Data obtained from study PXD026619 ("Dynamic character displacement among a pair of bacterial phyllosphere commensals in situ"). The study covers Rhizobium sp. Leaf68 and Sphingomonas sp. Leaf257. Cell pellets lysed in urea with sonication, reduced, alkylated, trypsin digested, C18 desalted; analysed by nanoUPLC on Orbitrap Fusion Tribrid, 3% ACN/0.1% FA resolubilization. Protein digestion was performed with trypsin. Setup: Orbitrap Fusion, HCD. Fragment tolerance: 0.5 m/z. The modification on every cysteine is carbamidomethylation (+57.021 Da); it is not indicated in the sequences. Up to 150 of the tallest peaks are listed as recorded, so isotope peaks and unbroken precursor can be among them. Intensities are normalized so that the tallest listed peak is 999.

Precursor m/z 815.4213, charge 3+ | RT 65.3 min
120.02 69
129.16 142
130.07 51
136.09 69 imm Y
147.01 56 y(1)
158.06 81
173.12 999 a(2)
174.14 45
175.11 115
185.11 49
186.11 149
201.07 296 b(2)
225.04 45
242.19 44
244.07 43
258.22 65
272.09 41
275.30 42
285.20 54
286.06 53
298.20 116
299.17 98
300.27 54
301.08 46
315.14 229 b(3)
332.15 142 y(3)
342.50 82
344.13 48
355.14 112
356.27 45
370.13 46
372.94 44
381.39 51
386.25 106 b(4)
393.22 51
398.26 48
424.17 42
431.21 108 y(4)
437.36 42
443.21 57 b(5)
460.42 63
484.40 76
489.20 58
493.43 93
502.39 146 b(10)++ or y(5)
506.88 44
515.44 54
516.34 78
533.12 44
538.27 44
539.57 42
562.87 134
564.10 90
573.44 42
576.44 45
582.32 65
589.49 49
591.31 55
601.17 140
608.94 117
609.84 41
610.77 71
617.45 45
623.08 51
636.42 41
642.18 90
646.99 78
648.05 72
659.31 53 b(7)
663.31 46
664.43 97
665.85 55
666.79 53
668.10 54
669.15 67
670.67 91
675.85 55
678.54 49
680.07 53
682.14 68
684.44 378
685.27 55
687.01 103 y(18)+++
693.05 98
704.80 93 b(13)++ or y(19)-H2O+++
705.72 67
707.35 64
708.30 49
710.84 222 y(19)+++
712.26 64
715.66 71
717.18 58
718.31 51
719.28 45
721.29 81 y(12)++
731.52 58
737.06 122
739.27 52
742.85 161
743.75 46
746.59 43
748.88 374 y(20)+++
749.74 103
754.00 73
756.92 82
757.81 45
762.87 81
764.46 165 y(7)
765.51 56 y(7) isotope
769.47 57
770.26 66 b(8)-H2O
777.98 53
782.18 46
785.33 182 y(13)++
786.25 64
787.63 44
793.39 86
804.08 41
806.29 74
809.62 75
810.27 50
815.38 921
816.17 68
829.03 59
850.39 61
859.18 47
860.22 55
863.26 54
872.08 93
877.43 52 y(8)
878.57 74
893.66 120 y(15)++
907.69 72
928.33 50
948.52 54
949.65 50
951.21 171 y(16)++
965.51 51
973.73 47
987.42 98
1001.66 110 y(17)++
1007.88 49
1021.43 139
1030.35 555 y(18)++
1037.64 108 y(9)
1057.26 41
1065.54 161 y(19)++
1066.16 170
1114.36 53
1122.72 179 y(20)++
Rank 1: TVNAGTDESKKLYCIYVAVGQK
P(correct): 99%
Modifications: only the fixed ones; Formula: C107H174N28O35S; Calculated monoisotopic mass: 2443.2417 Da; Mass error: +0.1 ppm; Matched intensity: 35%; Stretches of unproven order: T1-V2, E8-S9, K11-Y13, Y16-A18, G20-Q21